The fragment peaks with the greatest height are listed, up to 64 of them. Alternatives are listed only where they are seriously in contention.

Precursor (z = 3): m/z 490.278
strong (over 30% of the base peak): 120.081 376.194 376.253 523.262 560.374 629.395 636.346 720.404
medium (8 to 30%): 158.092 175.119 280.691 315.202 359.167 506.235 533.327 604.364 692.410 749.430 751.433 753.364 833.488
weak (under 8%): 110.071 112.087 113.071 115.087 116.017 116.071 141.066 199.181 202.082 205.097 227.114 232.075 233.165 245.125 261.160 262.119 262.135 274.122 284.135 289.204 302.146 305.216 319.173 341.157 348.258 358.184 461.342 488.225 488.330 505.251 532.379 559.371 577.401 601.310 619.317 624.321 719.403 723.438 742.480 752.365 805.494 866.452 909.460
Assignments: 112.087 immonium R-NH3, 120.081 immonium F, 158.092 y1-NH3, 175.119 y1, 202.082 int(GGS), 205.097 int(FG), 232.075 int(AC[Carbamidomethyl]), 233.165 int(LF-CO), 245.125 y2-NH3, 261.160 int(LF), 262.119 int(FGG), 262.135 y5++, 274.122 int(C[Carbamidomethyl]L), 302.146 y3-NH3, 305.216 cleaved tag, 319.173 y3, 348.258 a1, 358.184 y4-H2O, 359.167 y4-NH3, 376.194 y4, 376.253 b1, 461.342 a2, 505.251 y5-H2O, 506.235 y5-NH3, 523.262 y5, 532.379 a3, 560.374 b3, 619.317 y6-NH3, 636.346 y6, 692.410 a4, 720.404 b4, 749.430 y7, 805.494 a5, 833.488 b5, 909.460 y8
Interpretation: [TMTpro]-AIAC[Carbamidomethyl]LLFGGSR (confidence 0.90)
Modifications: a TMTpro tag on the N-terminus and carbamidomethylation on C4 | Calculated mass: 1467.8193 Da | Intensity explained: 76% | Neutral mass: 1467.812 Da | Order not fixed by the main ion series: I2-A3, G9-S10

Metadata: The sample originates from Homo sapiens. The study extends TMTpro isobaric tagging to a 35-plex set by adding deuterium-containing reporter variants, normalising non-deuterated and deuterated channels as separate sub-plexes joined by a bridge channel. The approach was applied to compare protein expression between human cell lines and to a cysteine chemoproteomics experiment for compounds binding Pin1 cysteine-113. Experimental condition: material: cells. Protease for the digest: trypsin. Acquired with HCD fragmentation.